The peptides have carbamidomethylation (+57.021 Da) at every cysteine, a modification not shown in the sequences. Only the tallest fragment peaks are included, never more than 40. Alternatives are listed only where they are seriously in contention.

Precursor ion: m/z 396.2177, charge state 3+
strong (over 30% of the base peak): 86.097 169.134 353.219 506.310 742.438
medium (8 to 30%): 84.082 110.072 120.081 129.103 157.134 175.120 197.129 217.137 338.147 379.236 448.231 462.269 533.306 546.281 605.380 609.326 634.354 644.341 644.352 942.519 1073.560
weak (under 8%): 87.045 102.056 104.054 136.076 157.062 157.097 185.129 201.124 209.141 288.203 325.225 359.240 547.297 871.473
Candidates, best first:
1) LMAEHVFAIR: 0.99
PTMs: none
Formula: C54H87N15O13S
Calculated mass: 1185.6328 Da
Mass error: -1.3 ppm
Share of listed intensity explained: 54%
Bond coverage: 9 of 9
Source protein: GNAT family N-acetyltransferase (HWQ14_11980, A0A7H8UEX3)
Position in protein: 52-61
Measured neutral mass: 1185.631 Da
Stretches of unproven order: none
Assignments: 86.10: immonium L/I | 102.06: immonium E | 104.05: immonium M | 110.07: immonium H | 120.08: immonium F | 157.13: int(AI-CO) | 175.12: y_1 | 185.13: int(AI) | 217.14: a_2 | 288.20: y_2 | 338.15: int(AEH) | 359.24: y_3 | 506.31: y_4 | 605.38: y_5 | 742.44: y_6 | 871.47: y_7 | 942.52: y_8 | 1073.56: y_9

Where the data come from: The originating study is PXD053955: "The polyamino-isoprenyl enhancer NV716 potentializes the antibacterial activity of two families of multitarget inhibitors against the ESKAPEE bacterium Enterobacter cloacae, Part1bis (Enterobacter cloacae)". Species of origin: Enterobacter cloacae. Experimental condition: strain: ATCC 23355; material: cell lysate; extract: streptavidin enrichment of click-labelled proteins. Proteins were subjected to digestion with trypsin. Mass spectrometer used: Q Exactive Plus. The software merged each recognised isotope cluster into one peak at charge 1.